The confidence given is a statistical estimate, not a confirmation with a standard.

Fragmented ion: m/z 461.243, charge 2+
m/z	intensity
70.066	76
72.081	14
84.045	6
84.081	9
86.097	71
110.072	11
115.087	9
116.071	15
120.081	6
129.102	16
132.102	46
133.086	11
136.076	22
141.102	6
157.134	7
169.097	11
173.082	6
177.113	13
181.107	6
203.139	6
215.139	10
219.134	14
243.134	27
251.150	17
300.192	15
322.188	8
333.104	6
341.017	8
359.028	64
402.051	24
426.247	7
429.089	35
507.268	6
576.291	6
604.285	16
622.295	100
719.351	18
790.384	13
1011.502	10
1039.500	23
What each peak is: 70.066 imm P, 84.045 imm Q-NH3, 86.097 imm L/I, 110.072 imm H, 132.102 y1, 141.102 int. PA-CO, 169.097 int. PA, 203.139 y2, 251.150 b2, 300.192 y3, 322.188 b3, 507.268 b5, 604.285 b6-H2O, 622.295 b6, 719.351 b7, 790.384 b8
Best hit: LHAQGDPAL
How sure: 99%
Mods: none
Theoretical neutral mass: 920.4716 Da
From protein: Protein farnesyltransferase subunit beta (FNTB, P49356)
Location: 315-323
Order not shown by the fragments: L1-H2, Q4-G5

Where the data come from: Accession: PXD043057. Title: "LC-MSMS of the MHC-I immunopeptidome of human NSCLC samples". Source species: Homo sapiens. Conditions of this sample: material: lung tumor tissue; clinical group: non-small cell lung carcinoma; extract: MHC class I immunoprecipitation (W6/32), eluted peptides. Which protease was used? None; the peptides were measured undigested. The data come from orbitrap.